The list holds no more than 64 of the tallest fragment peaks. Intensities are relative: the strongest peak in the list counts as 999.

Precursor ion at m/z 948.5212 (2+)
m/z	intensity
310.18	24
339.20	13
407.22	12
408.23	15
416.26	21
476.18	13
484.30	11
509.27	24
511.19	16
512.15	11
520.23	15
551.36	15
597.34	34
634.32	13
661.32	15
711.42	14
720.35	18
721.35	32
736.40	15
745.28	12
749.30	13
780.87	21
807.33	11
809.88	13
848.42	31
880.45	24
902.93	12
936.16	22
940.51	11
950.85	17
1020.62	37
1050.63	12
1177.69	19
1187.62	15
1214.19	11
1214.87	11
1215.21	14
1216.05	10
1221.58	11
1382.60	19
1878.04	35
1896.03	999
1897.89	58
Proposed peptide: RNNVILQPLQPDTPYK
Match confidence: very likely, 90%
Modifications: none; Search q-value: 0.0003; Precursor neutral mass: 1895.028 Da; Order not shown by the fragments: R1-I5, L6-L9, P11-T13, Y15-K16
Annotated peaks: [(310.18, "y2"), (407.22, "y3"), (597.34, "b5"), (720.35, "y6"), (736.40, "b13-H2O²⁺"), (848.42, "y7")]

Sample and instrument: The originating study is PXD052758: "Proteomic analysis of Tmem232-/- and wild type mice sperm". Sample organism: Mus musculus. Recorded for this sample: material: sperm from caudal epididymis; time: 8 weeks old; multiplexed genotypes: Tmem232 knockout and wild type. Digest: trypsin. Recorded on timsTOF Pro. Fragment peaks have been charge-reduced to 1+ wherever their charge could be determined.